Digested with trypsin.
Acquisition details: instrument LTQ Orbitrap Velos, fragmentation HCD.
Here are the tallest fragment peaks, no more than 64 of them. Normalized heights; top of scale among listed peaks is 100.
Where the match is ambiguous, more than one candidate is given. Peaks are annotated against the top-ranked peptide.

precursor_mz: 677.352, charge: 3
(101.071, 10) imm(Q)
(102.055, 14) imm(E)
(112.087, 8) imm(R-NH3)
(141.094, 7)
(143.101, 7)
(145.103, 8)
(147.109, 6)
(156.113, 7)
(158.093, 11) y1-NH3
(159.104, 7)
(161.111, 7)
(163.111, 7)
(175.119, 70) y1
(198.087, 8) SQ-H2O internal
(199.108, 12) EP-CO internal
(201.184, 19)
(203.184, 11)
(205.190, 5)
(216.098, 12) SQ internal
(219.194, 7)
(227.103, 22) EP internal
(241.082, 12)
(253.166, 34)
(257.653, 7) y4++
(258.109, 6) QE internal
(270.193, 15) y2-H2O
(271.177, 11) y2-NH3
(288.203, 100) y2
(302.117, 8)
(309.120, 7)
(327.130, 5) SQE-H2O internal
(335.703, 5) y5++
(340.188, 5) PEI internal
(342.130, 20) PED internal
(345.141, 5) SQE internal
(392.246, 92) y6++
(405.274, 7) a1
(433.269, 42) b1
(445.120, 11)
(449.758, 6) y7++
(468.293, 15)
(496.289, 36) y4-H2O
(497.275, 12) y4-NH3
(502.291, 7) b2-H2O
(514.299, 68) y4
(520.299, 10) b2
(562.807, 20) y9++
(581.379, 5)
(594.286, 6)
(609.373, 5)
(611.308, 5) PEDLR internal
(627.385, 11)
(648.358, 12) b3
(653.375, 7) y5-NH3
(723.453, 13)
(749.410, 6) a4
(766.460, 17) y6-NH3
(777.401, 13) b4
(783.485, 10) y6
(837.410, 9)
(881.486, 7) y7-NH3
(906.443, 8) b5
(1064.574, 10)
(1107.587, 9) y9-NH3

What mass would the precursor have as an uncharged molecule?
2029.034 Da, i.e. (m/z − 1.00728) × 3.

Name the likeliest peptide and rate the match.
(itraq8)-QSQEEPEDLRPEIR [99%]

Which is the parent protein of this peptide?
Bcl-2-like protein 11 (Bcl2l11, O88498, Rattus norvegicus), residues 132 to 145.